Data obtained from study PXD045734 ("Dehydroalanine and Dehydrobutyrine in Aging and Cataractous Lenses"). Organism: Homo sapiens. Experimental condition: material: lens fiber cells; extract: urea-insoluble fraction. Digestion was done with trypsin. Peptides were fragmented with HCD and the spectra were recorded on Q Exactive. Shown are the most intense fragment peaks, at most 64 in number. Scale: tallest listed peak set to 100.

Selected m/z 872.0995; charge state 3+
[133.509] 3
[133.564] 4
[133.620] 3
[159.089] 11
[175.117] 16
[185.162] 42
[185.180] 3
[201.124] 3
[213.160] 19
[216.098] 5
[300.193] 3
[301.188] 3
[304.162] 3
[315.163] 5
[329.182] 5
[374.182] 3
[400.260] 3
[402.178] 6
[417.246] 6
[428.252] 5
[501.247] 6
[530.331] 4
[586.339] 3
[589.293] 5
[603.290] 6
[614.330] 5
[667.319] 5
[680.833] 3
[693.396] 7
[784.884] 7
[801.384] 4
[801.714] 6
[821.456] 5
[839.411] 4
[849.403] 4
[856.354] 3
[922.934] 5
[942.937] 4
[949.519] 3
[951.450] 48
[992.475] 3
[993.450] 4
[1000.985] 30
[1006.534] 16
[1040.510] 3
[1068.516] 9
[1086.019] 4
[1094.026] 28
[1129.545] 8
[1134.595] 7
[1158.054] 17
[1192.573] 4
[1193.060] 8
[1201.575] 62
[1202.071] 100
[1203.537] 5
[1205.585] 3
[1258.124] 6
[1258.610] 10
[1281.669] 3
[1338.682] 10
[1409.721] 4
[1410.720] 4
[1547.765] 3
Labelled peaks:
175.117  y1+
201.124  LS internal
213.160  b2+
216.098  SGA internal
300.193  b3+
304.162  y2+
329.182  LSGA internal
402.178  SGAW internal
417.246  y3+
428.252  b5+
530.331  y4+
586.339  a6+
603.290  b11++
614.330  b6+
667.319  b13++
693.396  y5+
801.384  y21+++
801.714  y21+++ 13C
821.456  y6+
849.403  y14++
922.934  y15++
942.937  y16-NH3++
949.519  y7+
951.450  y16++
992.475  y17-NH3++
1000.985  y17++
1006.534  y8+
1068.516  b10+
1094.026  y18++
1129.545  y19++
1134.595  y9+
1158.054  y20++
1192.573  y21-H2O++
1193.060  y21-NH3++
1201.575  y21++
1202.071  y21++ 13C
1205.585  b11+
1258.124  y22++
1258.610  b12-H2O+
1281.669  y10+
1338.682  y11+
1409.721  y12+
1410.720  y12+ 13C
ID: VLSGAWVGFEHAGFQGQQYILER, carrying a sodium ion in place of a proton (+21.982 Da) at an undetermined site (confidence 0.90)
Protein match: Beta-crystallin A4 (CRYBA4, P53673); Species: Homo sapiens